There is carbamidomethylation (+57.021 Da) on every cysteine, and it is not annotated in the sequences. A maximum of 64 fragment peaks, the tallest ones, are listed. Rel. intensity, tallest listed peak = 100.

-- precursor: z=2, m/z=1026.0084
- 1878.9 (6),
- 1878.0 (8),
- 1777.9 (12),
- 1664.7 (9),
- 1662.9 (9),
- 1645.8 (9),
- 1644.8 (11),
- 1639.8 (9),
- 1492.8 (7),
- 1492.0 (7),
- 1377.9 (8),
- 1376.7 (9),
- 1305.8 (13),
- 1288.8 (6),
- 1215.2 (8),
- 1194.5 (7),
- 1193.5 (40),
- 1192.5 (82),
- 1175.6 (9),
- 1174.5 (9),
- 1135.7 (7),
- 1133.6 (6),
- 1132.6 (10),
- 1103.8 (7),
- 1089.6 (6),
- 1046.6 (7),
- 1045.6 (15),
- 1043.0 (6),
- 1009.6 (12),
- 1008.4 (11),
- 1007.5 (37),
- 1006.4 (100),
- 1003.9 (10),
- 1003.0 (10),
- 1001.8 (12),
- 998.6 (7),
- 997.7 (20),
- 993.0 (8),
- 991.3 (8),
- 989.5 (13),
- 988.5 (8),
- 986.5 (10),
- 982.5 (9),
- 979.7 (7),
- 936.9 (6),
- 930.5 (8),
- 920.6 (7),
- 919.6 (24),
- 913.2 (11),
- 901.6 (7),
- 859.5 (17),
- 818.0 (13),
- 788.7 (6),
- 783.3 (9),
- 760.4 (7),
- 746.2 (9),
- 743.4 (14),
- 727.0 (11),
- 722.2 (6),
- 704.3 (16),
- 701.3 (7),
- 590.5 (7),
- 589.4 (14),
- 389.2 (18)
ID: VEALFDALWSNTDSIDVR [high]
Identified fragments:
- 1878.9 (6) "unknown",
- 1878.0 (8) "unknown",
- 1777.9 (12) "b16",
- 1664.7 (9) "unknown",
- 1662.9 (9) "b15",
- 1645.8 (9) "unknown",
- 1644.8 (11) "b15-H2O",
- 1639.8 (9) "unknown",
- 1492.8 (7) "y13 isotope",
- 1492.0 (7) "y13",
- 1377.9 (8) "y12 isotope",
- 1376.7 (9) "y12",
- 1305.8 (13) "y11",
- 1288.8 (6) "y11-NH3",
- 1215.2 (8) "unknown",
- 1194.5 (7) "unknown",
- 1193.5 (40) "y10 isotope",
- 1192.5 (82) "y10",
- 1175.6 (9) "y10-NH3",
- 1174.5 (9) "unknown",
- 1135.7 (7) "unknown",
- 1133.6 (6) "b10 isotope",
- 1132.6 (10) "b10",
- 1103.8 (7) "unknown",
- 1089.6 (6) "unknown",
- 1046.6 (7) "b9 isotope",
- 1045.6 (15) "b9",
- 1043.0 (6) "unknown",
- 1009.6 (12) "unknown",
- 1008.4 (11) "unknown",
- 1007.5 (37) "y9 isotope",
- 1006.4 (100) "y9",
- 1003.9 (10) "unknown",
- 1003.0 (10) "unknown",
- 1001.8 (12) "unknown",
- 998.6 (7) "unknown",
- 997.7 (20) "unknown",
- 993.0 (8) "unknown",
- 991.3 (8) "unknown",
- 989.5 (13) "y9-NH3",
- 988.5 (8) "y9-H2O",
- 986.5 (10) "unknown",
- 982.5 (9) "unknown",
- 979.7 (7) "unknown",
- 936.9 (6) "unknown",
- 930.5 (8) "unknown",
- 920.6 (7) "y8 isotope",
- 919.6 (24) "y8",
- 913.2 (11) "unknown",
- 901.6 (7) "y8-H2O",
- 859.5 (17) "b8",
- 818.0 (13) "unknown",
- 788.7 (6) "unknown",
- 783.3 (9) "unknown",
- 760.4 (7) "unknown",
- 746.2 (9) "b7 or y13²⁺",
- 743.4 (14) "unknown",
- 727.0 (11) "unknown",
- 722.2 (6) "unknown",
- 704.3 (16) "y6",
- 701.3 (7) "unknown",
- 590.5 (7) "y5 isotope",
- 589.4 (14) "y5",
- 389.2 (18) "y3"

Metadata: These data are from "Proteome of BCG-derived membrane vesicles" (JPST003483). The sample was obtained from Mycobacterium tuberculosis variant bovis BCG. Sample details: strain: BCG; material: membrane vesicles; extract: SDS-PAGE in-gel tryptic digest. Proteins were cut into peptides with trypsin. Source instrument: LTQ Orbitrap Velos Pro. Fragments were measured at unit resolution, so match them within 0.5 m/z.